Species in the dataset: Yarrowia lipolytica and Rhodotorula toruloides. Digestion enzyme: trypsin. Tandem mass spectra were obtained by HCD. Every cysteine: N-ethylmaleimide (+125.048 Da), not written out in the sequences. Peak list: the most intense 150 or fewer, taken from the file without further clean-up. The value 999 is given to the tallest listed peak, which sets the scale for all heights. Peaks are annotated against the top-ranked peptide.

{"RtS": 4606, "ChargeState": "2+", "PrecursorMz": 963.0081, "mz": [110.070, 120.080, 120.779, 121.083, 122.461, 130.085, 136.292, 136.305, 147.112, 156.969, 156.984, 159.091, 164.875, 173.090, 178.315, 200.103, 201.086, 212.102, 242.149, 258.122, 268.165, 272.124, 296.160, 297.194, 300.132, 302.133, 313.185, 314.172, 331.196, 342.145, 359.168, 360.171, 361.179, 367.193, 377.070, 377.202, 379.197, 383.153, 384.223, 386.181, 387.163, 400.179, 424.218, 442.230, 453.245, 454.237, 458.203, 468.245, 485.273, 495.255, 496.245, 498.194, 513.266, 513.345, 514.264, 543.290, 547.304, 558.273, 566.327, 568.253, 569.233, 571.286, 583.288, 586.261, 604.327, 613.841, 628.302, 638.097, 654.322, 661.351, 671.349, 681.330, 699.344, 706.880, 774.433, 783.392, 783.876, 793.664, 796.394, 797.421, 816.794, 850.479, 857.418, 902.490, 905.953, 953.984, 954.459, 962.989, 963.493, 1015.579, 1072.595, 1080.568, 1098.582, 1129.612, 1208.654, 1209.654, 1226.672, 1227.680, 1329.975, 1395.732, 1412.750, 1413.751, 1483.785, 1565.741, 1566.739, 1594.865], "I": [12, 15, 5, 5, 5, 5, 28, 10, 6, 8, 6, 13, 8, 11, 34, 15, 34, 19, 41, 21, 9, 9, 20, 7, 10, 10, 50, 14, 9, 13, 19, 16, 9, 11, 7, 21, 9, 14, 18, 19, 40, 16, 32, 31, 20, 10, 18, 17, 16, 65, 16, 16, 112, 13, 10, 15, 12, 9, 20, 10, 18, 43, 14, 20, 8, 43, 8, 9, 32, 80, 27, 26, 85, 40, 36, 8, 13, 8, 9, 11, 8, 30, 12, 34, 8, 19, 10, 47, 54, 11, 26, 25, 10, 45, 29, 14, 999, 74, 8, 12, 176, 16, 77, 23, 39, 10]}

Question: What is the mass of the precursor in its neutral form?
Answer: That works out to 1924.002 Da: (m/z − 1.00728) × 2.

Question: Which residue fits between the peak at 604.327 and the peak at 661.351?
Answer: The observed gap, 57.024, agrees with the residue mass of glycine (G), 57.021.

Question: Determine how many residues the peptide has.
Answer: Number of residues: 19.

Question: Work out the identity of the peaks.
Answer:
- y(1) +K, 147.112
- y(3) +TE, 377.202
- y(5) +GI, 547.304
- y(6) +G, 604.327
- y(7) +G, 661.351
- y(8) +I, 774.433
- y(9) +Q, 902.490
- y(10) +L, 1015.579
- y(11) +G, 1072.595
- y(12) +G, 1129.612
- y(13) +P, 1226.672
- y(13)^2, 613.841
- y(14) +W, 1412.750
- y(14)^2, 706.880
- y(15) +A, 1483.785
- b(2) +EA, 201.086
- b(3) +L, 314.172
- b(4) +Q, 442.230
- b(5) +A, 513.266
- b(6) +W, 699.344
- b(7) +P, 796.394
- y(1)-NH3, 130.085
- y(13)-H2O, 1208.654
- y(14)-NH3, 1395.732
- y(16)-H2O^2, 797.421
- b(3)-H2O, 296.160
- b(4)-H2O, 424.218
- b(5)-H2O, 495.255
- b(5)-NH3, 496.245
- b(6)-H2O, 681.330
- a(2), 173.090
- a(5), 485.273
- a(6), 671.349
- internal QA, 200.103
- internal PGG, 212.102
- internal LQ, 242.149
- internal AW, 258.122
- internal ALQ, 313.185
- internal ALQA, 384.223
- internal QAW, 386.181
- internal PGGLQ, 453.245
- internal PGGLQI, 566.327
- immonium W, 159.091
- b(5) iso1, 514.264
- y(13)-H2O iso1, 1209.654
- y(13) iso1, 1227.680
- y(14) iso1, 1413.751

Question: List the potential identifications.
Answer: EALQAWPGGLQIGGGITEK
Posterior probability: 0.99

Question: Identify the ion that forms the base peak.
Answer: The ion y(13) accounts for m/z 1226.672: the last 13 residues (PGGLQIGGGITEK), charge 1+.

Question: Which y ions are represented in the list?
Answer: y1, y3, y5, y6, y7, y8, y9, y10, y11, y12, y13, y14 and y15.

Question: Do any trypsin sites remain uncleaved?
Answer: None were missed.